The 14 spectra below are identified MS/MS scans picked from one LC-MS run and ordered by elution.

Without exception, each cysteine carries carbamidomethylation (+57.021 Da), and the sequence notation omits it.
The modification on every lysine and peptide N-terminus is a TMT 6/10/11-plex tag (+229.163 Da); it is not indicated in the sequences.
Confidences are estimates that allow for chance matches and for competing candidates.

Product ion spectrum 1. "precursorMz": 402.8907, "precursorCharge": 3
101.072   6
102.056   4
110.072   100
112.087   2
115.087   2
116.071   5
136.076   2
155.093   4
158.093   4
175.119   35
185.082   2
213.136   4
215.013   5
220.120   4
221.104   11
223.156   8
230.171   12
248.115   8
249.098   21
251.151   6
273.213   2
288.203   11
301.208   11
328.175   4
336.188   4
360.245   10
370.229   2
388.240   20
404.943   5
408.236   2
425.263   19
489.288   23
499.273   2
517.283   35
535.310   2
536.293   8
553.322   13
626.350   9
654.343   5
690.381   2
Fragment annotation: [(175.119, "y1"), (288.203, "y2"), (425.263, "y3"), (213.136, "y3++"), (553.322, "y4"), (690.381, "y5"), (301.208, "b1"), (388.240, "b2"), (517.283, "b3"), (654.343, "b4"), (158.093, "y1-NH3"), (408.236, "y3-NH3"), (535.310, "y4-H2O"), (536.293, "y4-NH3"), (370.229, "b2-H2O"), (499.273, "b3-H2O"), (273.213, "a1"), (360.245, "a2"), (489.288, "a3"), (626.350, "a4"), (223.156, "int. HI-CO"), (251.151, "int. HI"), (101.072, "Q immonium"), (102.056, "E immonium"), (110.072, "H immonium"), (112.087, "R-NH3 immonium"), (230.171, "intact tag")]
Assignment: ASEHQHIR (prob. 99%)
PTMs: only the fixed ones; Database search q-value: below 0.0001; From protein: Galactose-1-phosphate uridylyltransferase (Galt, Q03249); Residues: 26-33

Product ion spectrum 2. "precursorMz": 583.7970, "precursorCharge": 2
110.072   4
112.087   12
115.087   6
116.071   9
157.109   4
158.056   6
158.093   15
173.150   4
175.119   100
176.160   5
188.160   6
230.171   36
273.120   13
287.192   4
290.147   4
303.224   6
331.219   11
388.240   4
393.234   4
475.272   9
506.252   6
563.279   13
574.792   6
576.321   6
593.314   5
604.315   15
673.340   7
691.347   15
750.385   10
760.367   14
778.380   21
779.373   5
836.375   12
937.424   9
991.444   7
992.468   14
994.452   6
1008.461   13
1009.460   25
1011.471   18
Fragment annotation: [(175.119, "y1"), (290.147, "y2"), (563.279, "y5"), (836.375, "y8"), (331.219, "b1"), (388.240, "b2"), (475.272, "b3"), (604.315, "b4"), (691.347, "b5"), (778.380, "b6"), (992.468, "b8"), (157.109, "y1-H2O"), (158.093, "y1-NH3"), (273.120, "y2-NH3"), (673.340, "b5-H2O"), (760.367, "b6-H2O"), (303.224, "a1"), (576.321, "a4"), (750.385, "a6"), (574.792, "prec-H2O++"), (112.087, "R-NH3 immonium"), (230.171, "intact tag")]
Assignment: TGSESSVDR (prob. 99%)
PTMs: only the fixed ones; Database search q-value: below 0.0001; From protein: Coatomer subunit gamma-2 (Copg2, Q9QXK3); Residues: 351-359

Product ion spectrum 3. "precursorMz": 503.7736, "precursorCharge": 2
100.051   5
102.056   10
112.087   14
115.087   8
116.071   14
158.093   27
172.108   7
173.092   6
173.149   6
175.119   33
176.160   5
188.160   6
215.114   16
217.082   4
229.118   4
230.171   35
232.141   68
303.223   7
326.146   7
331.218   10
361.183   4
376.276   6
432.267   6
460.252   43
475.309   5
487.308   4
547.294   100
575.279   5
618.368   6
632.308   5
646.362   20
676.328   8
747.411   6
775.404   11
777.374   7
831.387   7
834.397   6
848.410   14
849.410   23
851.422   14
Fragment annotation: [(175.119, "y1"), (232.141, "y2"), (361.183, "y3"), (460.252, "y4"), (575.279, "y5"), (676.328, "y6"), (331.218, "b1"), (432.267, "b2"), (547.294, "b3"), (646.362, "b4"), (775.404, "b5"), (158.093, "y1-NH3"), (215.114, "y2-NH3"), (303.223, "a1"), (618.368, "a4"), (747.411, "a5"), (217.082, "int. TD"), (229.118, "int. VE"), (102.056, "E immonium"), (112.087, "R-NH3 immonium"), (230.171, "intact tag")]
Assignment: TTDVEGR (prob. 99%)
PTMs: only the fixed ones; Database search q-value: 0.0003; From protein: General vesicular transport factor p115 (Uso1, Q9Z1Z0); Residues: 843-849

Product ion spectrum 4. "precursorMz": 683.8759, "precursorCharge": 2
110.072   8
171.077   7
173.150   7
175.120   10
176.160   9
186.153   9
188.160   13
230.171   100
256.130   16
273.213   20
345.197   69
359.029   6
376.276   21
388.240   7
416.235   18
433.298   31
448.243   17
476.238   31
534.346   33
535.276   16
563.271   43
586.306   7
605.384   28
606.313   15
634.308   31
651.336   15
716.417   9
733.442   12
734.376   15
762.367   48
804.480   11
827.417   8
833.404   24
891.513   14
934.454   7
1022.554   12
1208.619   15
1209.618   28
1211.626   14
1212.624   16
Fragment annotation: [(376.276, "y1"), (433.298, "y2"), (534.346, "y3"), (605.384, "y4"), (733.442, "y5"), (804.480, "y6"), (891.513, "y7"), (1022.554, "y8"), (345.197, "b1"), (476.238, "b2"), (563.271, "b3"), (634.308, "b4"), (762.367, "b5"), (833.404, "b6"), (934.454, "b7"), (716.417, "y5-NH3"), (448.243, "a2"), (535.276, "a3"), (606.313, "a4"), (734.376, "a5"), (230.171, "intact tag")]
Assignment: DMSAQATGK (prob. 99%)
PTMs: only the fixed ones; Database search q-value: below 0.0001; From protein: Alanine--tRNA ligase, cytoplasmic (Aars1, Q8BGQ7); Residues: 935-943

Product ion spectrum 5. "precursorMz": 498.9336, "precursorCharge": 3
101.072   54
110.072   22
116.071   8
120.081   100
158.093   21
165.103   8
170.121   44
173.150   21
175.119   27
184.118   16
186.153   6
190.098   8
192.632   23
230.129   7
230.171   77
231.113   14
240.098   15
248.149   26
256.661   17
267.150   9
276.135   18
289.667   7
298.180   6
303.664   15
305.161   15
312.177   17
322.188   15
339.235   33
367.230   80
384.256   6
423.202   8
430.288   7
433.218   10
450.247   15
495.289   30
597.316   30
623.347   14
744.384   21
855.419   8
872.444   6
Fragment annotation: [(175.119, "y1"), (322.188, "y2"), (450.247, "y3"), (597.316, "y4"), (744.384, "y5"), (872.444, "y6"), (367.230, "b1"), (184.118, "b1++"), (495.289, "b2"), (248.149, "b2++"), (623.347, "b3"), (312.177, "b3++"), (158.093, "y1-NH3"), (305.161, "y2-NH3"), (433.218, "y3-NH3"), (855.419, "y6-NH3"), (303.664, "b3-NH3++"), (339.235, "a1"), (276.135, "int. QF"), (423.202, "int. QFF"), (101.072, "Q immonium"), (110.072, "H immonium"), (120.081, "F immonium"), (230.171, "intact tag")]
Assignment: HQQQFFQFR (prob. 99%)
PTMs: only the fixed ones; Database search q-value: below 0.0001; From protein: Beta-galactosidase (lacZ, P00722); Residues: 623-631

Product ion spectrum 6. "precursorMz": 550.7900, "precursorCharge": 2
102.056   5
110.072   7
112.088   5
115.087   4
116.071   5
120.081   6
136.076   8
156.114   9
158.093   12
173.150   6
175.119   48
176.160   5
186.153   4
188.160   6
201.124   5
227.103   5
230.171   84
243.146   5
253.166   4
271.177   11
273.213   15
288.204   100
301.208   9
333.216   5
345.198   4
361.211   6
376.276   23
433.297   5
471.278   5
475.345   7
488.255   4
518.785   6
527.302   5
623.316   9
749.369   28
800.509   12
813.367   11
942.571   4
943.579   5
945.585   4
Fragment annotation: [(175.119, "y1"), (288.204, "y2"), (623.316, "y5"), (813.367, "b5"), (158.093, "y1-NH3"), (271.177, "y2-NH3"), (471.278, "b3-CH4SO"), (749.369, "b5-CH4SO"), (518.785, "prec-CH4SO++"), (112.088, "R-NH3 immonium"), (136.076, "Y immonium"), (230.171, "intact tag")]
Assignment: M(ox)TGYDIR (prob. 90%)
PTMs: oxidation on M1; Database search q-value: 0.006; From protein: Nebulin (Neb, A0A571BF58); Residues: 4463-4469

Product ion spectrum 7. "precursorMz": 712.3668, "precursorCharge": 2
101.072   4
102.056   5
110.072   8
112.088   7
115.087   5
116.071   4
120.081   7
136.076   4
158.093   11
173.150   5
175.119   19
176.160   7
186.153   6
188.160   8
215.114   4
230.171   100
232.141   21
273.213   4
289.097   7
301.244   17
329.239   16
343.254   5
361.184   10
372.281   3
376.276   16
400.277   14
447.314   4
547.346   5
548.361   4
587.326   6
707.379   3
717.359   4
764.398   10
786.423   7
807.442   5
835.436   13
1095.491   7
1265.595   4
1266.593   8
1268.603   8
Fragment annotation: [(175.119, "y1"), (232.141, "y2"), (361.184, "y3"), (717.359, "y7"), (1095.491, "y10"), (329.239, "b1"), (400.277, "b2"), (547.346, "b3"), (707.379, "b4"), (764.398, "b5"), (835.436, "b6"), (158.093, "y1-NH3"), (215.114, "y2-NH3"), (301.244, "a1"), (372.281, "a2"), (807.442, "a6"), (289.097, "int. CGA"), (102.056, "E immonium"), (112.088, "R-NH3 immonium"), (120.081, "F immonium"), (230.171, "intact tag")]
Assignment: VAFCGAVEEGR (prob. 99%)
PTMs: only the fixed ones; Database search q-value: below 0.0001; From protein: Aldehyde dehydrogenase family 16 member A1 (Aldh16a1, Q571I9); Residues: 246-256

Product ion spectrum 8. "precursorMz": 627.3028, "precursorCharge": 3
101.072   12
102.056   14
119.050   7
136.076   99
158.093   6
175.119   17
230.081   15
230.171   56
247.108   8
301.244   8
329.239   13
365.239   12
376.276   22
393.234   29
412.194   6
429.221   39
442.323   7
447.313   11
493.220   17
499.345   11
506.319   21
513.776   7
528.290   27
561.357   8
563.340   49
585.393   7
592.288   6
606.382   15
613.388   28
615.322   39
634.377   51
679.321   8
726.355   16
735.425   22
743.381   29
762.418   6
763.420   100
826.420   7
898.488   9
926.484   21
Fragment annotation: [(175.119, "y1"), (493.220, "y4"), (592.288, "y5"), (679.321, "y6"), (393.234, "b1"), (506.319, "b2"), (563.340, "b3"), (634.377, "b4"), (763.420, "b5"), (926.484, "b6"), (158.093, "y1-NH3"), (429.221, "y4-CH4SO"), (528.290, "y5-CH4SO"), (615.322, "y6-CH4SO"), (743.381, "y7-CH4SO"), (365.239, "a1"), (606.382, "a4"), (735.425, "a5"), (898.488, "a6"), (101.072, "Q immonium"), (102.056, "E immonium"), (136.076, "Y immonium"), (230.171, "intact tag")]
Assignment: YLGAEYM(ox)QSVGNM(ox)R (prob. 99%)
PTMs: oxidation on M7 and oxidation on M13; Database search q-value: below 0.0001; From protein: Serotransferrin (Tf, Q921I1); Residues: 668-681

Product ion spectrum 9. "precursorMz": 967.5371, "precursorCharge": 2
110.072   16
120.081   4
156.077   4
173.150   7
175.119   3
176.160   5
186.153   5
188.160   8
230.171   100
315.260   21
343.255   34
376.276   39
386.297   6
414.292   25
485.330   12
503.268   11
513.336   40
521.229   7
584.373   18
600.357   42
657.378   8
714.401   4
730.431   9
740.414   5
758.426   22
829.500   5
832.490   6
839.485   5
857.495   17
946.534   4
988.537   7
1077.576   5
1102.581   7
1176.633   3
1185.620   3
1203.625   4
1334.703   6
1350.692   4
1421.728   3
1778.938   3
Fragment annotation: [(376.276, "y1"), (513.336, "y2"), (584.373, "y3"), (832.490, "y5"), (946.534, "y6"), (1077.576, "y7"), (1176.633, "y8"), (1334.703, "y10"), (343.255, "b1"), (414.292, "b2"), (485.330, "b3"), (600.357, "b4"), (657.378, "b5"), (758.426, "b6"), (857.495, "b7"), (988.537, "b8"), (1102.581, "b9"), (1203.625, "b10"), (1350.692, "b11"), (1421.728, "b12"), (740.414, "b6-H2O"), (839.485, "b7-H2O"), (1185.620, "b10-H2O"), (315.260, "a1"), (386.297, "a2"), (730.431, "a6"), (829.500, "a7"), (110.072, "H immonium"), (120.081, "F immonium"), (230.171, "intact tag")]
Assignment: LAADGTVMNTFAHK (prob. 99%)
PTMs: only the fixed ones; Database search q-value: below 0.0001; From protein: Heat shock protein beta-7 (Hspb7, P35385); Residues: 111-124

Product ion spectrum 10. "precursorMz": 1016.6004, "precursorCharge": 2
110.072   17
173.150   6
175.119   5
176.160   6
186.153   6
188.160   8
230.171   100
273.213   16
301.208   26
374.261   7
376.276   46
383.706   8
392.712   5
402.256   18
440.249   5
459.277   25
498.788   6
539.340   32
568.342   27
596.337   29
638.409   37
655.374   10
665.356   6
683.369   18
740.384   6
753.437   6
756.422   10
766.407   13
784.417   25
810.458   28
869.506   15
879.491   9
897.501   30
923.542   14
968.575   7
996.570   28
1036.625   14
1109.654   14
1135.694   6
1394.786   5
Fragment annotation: [(376.276, "y1"), (539.340, "y2"), (638.409, "y3"), (753.437, "y4"), (810.458, "y5"), (923.542, "y6"), (1036.625, "y7"), (1135.694, "y8"), (301.208, "b1"), (402.256, "b2"), (459.277, "b3"), (596.337, "b4"), (683.369, "b5"), (784.417, "b6"), (897.501, "b7"), (996.570, "b8"), (498.788, "b8++"), (1109.654, "b9"), (1394.786, "b12"), (665.356, "b5-H2O"), (766.407, "b6-H2O"), (879.491, "b7-H2O"), (440.249, "b7-H2O++"), (273.213, "a1"), (374.261, "a2"), (568.342, "a4"), (655.374, "a5"), (756.422, "a6"), (869.506, "a7"), (968.575, "a8"), (110.072, "H immonium"), (230.171, "intact tag")]
Assignment: ATGHSTLVLIGDVYK (prob. 99%)
PTMs: only the fixed ones; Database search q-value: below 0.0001; From protein: Myomesin-1 (Myom1, Q62234); Residues: 1307-1321

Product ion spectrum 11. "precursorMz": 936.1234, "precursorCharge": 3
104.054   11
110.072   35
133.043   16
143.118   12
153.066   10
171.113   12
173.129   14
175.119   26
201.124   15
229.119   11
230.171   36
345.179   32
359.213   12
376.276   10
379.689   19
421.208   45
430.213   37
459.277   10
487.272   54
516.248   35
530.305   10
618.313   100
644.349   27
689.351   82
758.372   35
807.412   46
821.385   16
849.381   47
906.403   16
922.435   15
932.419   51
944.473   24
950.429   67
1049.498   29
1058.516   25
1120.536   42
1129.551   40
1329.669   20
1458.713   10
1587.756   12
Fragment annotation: [(175.119, "y1"), (530.305, "y4"), (644.349, "y5"), (807.412, "y6"), (944.473, "y7"), (1058.516, "y8"), (1129.551, "y9"), (1329.669, "y11"), (1458.713, "y12"), (1587.756, "y13"), (359.213, "b1"), (487.272, "b3"), (618.313, "b4"), (689.351, "b5"), (849.381, "b6"), (950.429, "b7"), (1049.498, "b8"), (1120.536, "b9"), (932.419, "b7-H2O"), (459.277, "a3"), (821.385, "a6"), (922.435, "a7"), (143.118, "int. VA-CO"), (171.113, "int. VA"), (173.129, "int. TV-CO"), (201.124, "int. TV"), (229.119, "int. VE"), (104.054, "M immonium"), (110.072, "H immonium"), (133.043, "C(cam) immonium"), (230.171, "intact tag")]
Assignment: EGAMACTVAVEESIANHYNNQIR (prob. 99%)
PTMs: only the fixed ones; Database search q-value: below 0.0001; From protein: NADPH-dependent 3-demethoxyubiquinone 3-hydroxylase, mitochondrial (Coq7, P97478); Residues: 132-154

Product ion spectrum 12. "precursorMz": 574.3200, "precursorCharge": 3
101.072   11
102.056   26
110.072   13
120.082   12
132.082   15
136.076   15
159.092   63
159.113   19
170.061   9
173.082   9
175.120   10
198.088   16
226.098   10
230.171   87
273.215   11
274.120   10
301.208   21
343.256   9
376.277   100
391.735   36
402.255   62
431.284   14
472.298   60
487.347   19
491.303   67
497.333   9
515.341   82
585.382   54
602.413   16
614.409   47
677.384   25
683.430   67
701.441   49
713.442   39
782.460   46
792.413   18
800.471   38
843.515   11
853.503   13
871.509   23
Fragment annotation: [(376.277, "y1"), (491.303, "y2"), (677.384, "y3"), (792.413, "y4"), (301.208, "b1"), (402.255, "b2"), (515.341, "b3"), (614.409, "b4"), (701.441, "b5"), (497.333, "b3-H2O"), (683.430, "b5-H2O"), (273.215, "a1"), (487.347, "a3"), (102.056, "E immonium"), (159.092, "W immonium"), (230.171, "intact tag")]
Assignment: ATIVSVEDWDK (prob. 90%)
PTMs: only the fixed ones; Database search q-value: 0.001; From protein: E3 ubiquitin-protein ligase RNF123 (Rnf123, Q5XPI3); Residues: 1293-1303

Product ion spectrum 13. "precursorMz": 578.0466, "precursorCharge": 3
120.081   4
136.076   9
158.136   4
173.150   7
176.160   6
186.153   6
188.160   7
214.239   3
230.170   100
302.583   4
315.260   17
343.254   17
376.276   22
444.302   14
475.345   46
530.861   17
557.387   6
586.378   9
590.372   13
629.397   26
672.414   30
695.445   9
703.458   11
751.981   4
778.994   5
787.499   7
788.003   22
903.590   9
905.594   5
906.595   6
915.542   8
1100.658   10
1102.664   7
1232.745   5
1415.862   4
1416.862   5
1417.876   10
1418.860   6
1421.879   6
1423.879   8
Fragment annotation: [(376.276, "y1"), (475.345, "y2"), (590.372, "y3"), (703.458, "y4"), (530.861, "y5++"), (695.445, "y8++"), (343.254, "b1"), (444.302, "b2"), (557.387, "b3"), (672.414, "b4"), (629.397, "b7++"), (315.260, "a1"), (586.378, "int. LDK"), (230.170, "intact tag")]
Assignment: LTLDKLDVK (prob. 99%)
PTMs: only the fixed ones; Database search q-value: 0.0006; From protein: Phosphoglycerate kinase 1 (Pgk1, P09411); Residues: 7-15

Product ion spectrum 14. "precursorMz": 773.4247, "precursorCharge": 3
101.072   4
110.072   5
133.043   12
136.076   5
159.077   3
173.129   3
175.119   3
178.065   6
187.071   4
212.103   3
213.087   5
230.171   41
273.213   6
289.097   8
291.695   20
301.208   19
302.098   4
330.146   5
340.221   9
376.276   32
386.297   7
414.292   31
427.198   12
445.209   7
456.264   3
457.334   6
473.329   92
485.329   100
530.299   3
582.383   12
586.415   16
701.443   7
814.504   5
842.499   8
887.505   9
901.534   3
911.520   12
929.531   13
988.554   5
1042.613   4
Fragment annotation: [(376.276, "y1"), (473.329, "y2"), (586.415, "y3"), (701.443, "y4"), (887.505, "y6"), (988.554, "y7"), (301.208, "b1"), (414.292, "b2"), (485.329, "b3"), (582.383, "b4"), (842.499, "b6"), (929.531, "b7"), (1042.613, "b8"), (911.520, "b7-H2O"), (273.213, "a1"), (386.297, "a2"), (457.334, "a3"), (814.504, "a6"), (901.534, "a7"), (159.077, "int. TG"), (187.071, "int. GE"), (289.097, "int. CQ"), (302.098, "int. GED"), (445.209, "int. PPYS"), (101.072, "Q immonium"), (133.043, "C(cam) immonium"), (136.076, "Y immonium"), (230.171, "intact tag")]
Assignment: AIAPPYSLCQTGEDLPK (prob. 99%)
PTMs: only the fixed ones; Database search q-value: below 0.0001; From protein: OTU domain-containing protein 4 (Otud4, B2RRE7); Residues: 673-689

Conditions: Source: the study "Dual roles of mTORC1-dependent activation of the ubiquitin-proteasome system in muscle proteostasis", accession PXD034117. Species of origin: Mus musculus. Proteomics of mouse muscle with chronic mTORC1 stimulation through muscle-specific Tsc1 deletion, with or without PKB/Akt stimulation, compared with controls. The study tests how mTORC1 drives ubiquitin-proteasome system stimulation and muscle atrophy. Gastrocnemius or tibialis anterior lysed in SDC, trypsin digested, TMT 10-plex labeled, high-pH fractionated into 12 fractions; nanoLC (EASY-nLC 1000, C18, 90 min gradient) on Q Exactive HF, HCD. Experimental condition: material: skeletal muscle. Protease used: trypsin. The instrument was Q Exactive HF.